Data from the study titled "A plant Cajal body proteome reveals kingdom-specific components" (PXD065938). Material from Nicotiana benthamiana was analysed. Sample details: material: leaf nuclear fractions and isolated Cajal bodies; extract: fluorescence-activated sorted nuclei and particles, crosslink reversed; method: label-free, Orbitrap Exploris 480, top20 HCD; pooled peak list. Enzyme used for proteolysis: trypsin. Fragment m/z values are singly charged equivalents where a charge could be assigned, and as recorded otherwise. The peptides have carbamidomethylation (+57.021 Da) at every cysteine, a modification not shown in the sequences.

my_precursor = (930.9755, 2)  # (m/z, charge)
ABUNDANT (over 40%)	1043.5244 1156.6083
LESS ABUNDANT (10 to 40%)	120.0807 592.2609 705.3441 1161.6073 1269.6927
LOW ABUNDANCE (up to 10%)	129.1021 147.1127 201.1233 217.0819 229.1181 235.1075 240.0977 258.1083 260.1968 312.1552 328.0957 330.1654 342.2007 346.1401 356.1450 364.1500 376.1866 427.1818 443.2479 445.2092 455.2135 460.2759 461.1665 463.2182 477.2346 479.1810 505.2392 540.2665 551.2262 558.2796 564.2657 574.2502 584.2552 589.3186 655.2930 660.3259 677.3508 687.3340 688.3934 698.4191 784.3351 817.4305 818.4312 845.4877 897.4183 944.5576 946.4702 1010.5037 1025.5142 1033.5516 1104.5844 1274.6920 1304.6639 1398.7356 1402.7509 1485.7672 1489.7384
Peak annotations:
mz,ion
147.1127,y1 +K
260.1968,y2 +L
460.2759,y4 +AE
589.3186,y5 +E
688.3934,y6 +V
817.4305,y7 +E
946.4702,y8 +E
1043.5244,y9 +P
1156.6083,y10 +L
1269.6927,y11 +I
1398.7356,y12 +E
1485.7672,y13 +S
229.1181,b2 +LD
376.1866,b3 +F
463.2182,b4 +S
592.2609,b5 +E
705.3441,b6 +I
818.4312,b7 +L
129.1021,y1-H2O
443.2479,y4-NH3
1025.5142,y9-H2O
445.2092,b4-H2O
574.2502,b5-H2O
687.3340,b6-H2O
201.1233,a2
564.2657,a5
677.3508,a6
217.0819,internal SE
235.1075,internal FS
312.1552,internal SEI-H2O
330.1654,internal SEI
346.1401,internal FSE-H2O
356.1450,internal PEE
364.1500,internal FSE
455.2135,internal PEEV
477.2346,internal FSEI
584.2552,internal PEEVE
655.2930,internal PEEVEA
120.0807,imm. F
Candidates: {"LDFSEILPEEVEAELK": "99%"}
Molecular formula: C84H133N17O30; Theoretical neutral mass: 1859.9404 Da; Precursor error: -2.1 ppm; Bonds covered: 13 of 15; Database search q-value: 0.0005; Neutral mass: 1859.936 Da